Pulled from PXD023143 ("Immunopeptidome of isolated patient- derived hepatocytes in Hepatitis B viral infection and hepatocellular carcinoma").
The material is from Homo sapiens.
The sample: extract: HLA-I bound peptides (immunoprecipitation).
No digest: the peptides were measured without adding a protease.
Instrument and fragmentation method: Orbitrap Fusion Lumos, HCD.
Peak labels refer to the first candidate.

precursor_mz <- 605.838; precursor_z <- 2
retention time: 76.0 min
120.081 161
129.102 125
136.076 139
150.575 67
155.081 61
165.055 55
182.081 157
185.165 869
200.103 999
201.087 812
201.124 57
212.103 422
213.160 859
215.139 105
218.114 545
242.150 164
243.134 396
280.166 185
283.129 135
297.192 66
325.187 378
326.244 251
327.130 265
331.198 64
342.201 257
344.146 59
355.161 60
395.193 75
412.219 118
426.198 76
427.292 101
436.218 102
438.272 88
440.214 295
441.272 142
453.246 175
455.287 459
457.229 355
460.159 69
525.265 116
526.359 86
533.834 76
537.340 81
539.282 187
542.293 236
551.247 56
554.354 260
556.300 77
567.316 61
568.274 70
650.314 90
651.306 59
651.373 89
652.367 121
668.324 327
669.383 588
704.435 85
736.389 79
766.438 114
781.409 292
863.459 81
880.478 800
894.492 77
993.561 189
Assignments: {"a2": 185.165, "y2-H2O": 200.103, "y2-NH3": 201.087, "internal-PN": 212.103, "b2": 213.160, "internal-LE-CO": 215.139, "y2": 218.114, "internal-IQ": 242.150, "internal-LE": 243.134, "internal-PNI": 325.187, "b3": 326.244, "internal-DPN": 327.130, "y3": 331.198, "internal-VLE": 342.201, "internal-EVD": 344.146, "internal-VDPN": 426.198, "a4": 427.292, "internal-DPNI": 440.214, "internal-VLEV": 441.272, "internal-PNIQ": 453.246, "b4": 455.287, "internal-LEVD": 457.229, "y5-NH3": 525.265, "a5": 526.359, "y5": 542.293, "b5": 554.354, "b6-H2O": 651.373, "b6": 669.383, "b7": 766.438, "b8-NH3": 863.459, "b8": 880.478, "b9": 993.561}
Possible identities:
- LVLEVDPNIQA [99%]
Formula: C54H91N13O18
Cleavages seen: 8 of 10
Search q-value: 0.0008
Source protein: Keratin, type II cytoskeletal 8 (KRT8, P05787)
Stretches of unproven order: L1-V2, Q10-A11